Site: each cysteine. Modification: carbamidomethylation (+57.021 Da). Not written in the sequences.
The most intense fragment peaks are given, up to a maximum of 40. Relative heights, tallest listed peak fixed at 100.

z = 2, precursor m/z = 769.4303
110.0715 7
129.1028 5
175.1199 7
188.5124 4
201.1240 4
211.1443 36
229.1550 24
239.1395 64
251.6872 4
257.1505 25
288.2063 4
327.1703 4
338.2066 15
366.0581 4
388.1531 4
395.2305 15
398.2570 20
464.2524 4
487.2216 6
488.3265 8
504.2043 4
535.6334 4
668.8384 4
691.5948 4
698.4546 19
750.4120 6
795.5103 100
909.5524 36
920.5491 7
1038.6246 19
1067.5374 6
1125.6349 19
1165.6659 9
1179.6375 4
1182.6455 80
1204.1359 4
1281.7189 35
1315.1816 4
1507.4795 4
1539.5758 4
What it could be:
1) [Acetyl]-TLVGSENPPLTVIR 99%
Mods: acetylation on the N-terminus; Theoretical neutral mass: 1536.8512 Da; Explained intensity: 80%; Bond coverage: 9 of 13; Organism: Homo sapiens
Identified fragments:
175.1199: y1
201.1240: int(TV)
211.1443: int(PL)
229.1550: a2
239.1395: b2-H2O
257.1505: b2
288.2063: y2
338.2066: b3-H2O
395.2305: b4-H2O
398.2570: y7²⁺
488.3265: y4
698.4546: y6
795.5103: y7
909.5524: y8
1125.6349: y10
1182.6455: y11
1281.7189: y12

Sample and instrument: organism=Homo sapiens. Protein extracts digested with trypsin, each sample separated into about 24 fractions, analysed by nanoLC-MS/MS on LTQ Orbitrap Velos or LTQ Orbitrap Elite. The enzyme used for digestion was trypsin. The fragments were produced by HCD.